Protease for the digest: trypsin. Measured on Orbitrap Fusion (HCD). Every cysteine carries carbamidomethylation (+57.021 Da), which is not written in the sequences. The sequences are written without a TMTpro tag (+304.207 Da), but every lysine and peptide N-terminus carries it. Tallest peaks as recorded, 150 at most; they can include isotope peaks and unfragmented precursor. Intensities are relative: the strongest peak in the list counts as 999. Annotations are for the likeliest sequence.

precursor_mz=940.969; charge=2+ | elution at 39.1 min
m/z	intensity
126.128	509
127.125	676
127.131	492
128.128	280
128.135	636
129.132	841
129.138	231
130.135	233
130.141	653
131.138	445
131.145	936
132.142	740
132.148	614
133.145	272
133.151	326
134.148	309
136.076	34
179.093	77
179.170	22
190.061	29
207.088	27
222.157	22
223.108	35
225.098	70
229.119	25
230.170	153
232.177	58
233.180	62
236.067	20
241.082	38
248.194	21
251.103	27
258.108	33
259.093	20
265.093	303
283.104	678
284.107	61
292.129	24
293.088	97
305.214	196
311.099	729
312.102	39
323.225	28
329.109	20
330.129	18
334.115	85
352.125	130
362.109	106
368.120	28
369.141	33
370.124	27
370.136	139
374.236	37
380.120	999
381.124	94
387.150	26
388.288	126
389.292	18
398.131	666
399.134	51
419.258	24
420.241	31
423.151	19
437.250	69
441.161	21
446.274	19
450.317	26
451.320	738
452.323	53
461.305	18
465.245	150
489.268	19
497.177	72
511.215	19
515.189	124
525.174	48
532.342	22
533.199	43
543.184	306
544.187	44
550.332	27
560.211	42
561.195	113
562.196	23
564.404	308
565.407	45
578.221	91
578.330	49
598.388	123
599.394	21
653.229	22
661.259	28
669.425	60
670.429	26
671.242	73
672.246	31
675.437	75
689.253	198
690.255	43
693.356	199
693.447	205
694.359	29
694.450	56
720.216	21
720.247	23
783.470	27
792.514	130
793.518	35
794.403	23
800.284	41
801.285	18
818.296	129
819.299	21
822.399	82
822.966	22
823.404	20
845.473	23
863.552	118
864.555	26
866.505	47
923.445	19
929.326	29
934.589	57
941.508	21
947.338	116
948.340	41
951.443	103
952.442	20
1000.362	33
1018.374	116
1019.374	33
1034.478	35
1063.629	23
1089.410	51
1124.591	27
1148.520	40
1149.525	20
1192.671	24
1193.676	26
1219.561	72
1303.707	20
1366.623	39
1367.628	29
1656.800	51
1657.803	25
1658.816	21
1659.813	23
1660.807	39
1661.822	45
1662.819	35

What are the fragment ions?
y1	451.320
y2	598.388
y3	669.425
y4	783.470
b1	465.245
b2	578.330
b3	693.356
b4	822.399
b5	951.443
y5-CH4SO	866.505
y7-CH4SO	1124.591
b6-CH4SO	1034.478
b7-CH4SO	1148.520
b8-CH4SO	1219.561
b9-CH4SO	1366.623
a1	437.250
a2	550.332
a4	794.403
a5	923.445
intact tag	305.214
reporter ion	126.128
reporter ion	127.125
reporter ion	127.131
reporter ion	128.128
reporter ion	128.135
reporter ion	129.132
reporter ion	129.138
reporter ion	130.135
reporter ion	130.141
reporter ion	131.138
reporter ion	131.145
reporter ion	132.142
reporter ion	132.148
reporter ion	133.145
reporter ion	133.151
reporter ion	134.148
y1 isotope	452.323
y2 isotope	599.394
y3 isotope	670.429
b3 isotope	694.359
b4 isotope	823.404
b5 isotope	952.442
b7-CH4SO isotope	1149.525
b9-CH4SO isotope	1367.628

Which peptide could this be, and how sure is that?
CLDEEM(+15.99)NAFK (confidence 90%)

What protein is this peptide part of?
Septin (Septin6, A0A8I6AA08), residues 388 to 397.

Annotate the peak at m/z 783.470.
Peak m/z 783.470 -> y4: the last 4 residues (NAFK), charge 1+.